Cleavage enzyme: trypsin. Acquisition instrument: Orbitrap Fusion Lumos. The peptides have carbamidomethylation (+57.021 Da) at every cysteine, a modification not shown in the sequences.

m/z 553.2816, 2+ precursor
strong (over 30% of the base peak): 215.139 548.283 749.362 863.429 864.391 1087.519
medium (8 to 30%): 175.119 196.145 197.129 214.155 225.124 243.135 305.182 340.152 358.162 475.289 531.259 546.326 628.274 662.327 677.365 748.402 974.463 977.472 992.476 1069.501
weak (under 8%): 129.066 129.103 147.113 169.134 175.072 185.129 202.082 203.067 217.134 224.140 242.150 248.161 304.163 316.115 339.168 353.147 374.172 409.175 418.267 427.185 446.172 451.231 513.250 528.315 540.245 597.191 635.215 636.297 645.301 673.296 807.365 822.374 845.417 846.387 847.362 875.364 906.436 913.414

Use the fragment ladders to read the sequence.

The neutral mass calculated from the precursor m/z 553.2816 and charge 2+ is 1104.549 Da.

y series, reading in from the C-terminus, initial value water plus a proton (19.018):
y1 147.113: +128.095 = K
y2 248.161: +101.048 = T
y3 305.182: +57.021 = G
y4 418.267: +113.085 = L/I
y5 475.289: +57.022 = G
y6 546.326: +71.037 = A
y7 677.365: +131.039 = M
y8 748.402: +71.037 = A
y9 863.429: +115.027 = D
y10 992.476: +129.047 = E
MH+ exceeds the last y ion by 113.08, corresponding to L/I

We read the b series from the N-terminus, starting from a proton (1.007):
b2 243.135: +242.128 = a gap that fits E + L/I, or K + N (order open)
b3 358.162: +115.027 = D

Peptide matched to the spectrum: LEDAMAGLGTK, computed mass 1104.549 Da. The steps do not tell L from I, so the letters chosen there are not shown by the ladders.

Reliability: 99%
Marked peaks:
129.103 → y1-H2O+
147.113 → y1+
215.139 → a2+
225.124 → b2-H2O+
243.135 → b2+
248.161 → y2+
305.182 → y3+
316.115 → int. EDA
340.152 → b3-H2O+
358.162 → b3+
418.267 → y4+
475.289 → y5+
528.315 → y6-H2O+
546.326 → y6+
677.365 → y7+
748.402 → y8+
845.417 → y9-H2O+
863.429 → y9+
974.463 → y10-H2O+
992.476 → y10+
Likely co-fragmented peptide: QIDSNPFER (2+), giving y1+ 175.119, b2+ 242.150, y2+ 304.163, y3+ 451.231, y4+ 548.283, y5+ 662.327, y6+ 749.362, y7+ 864.391, y8+ 977.472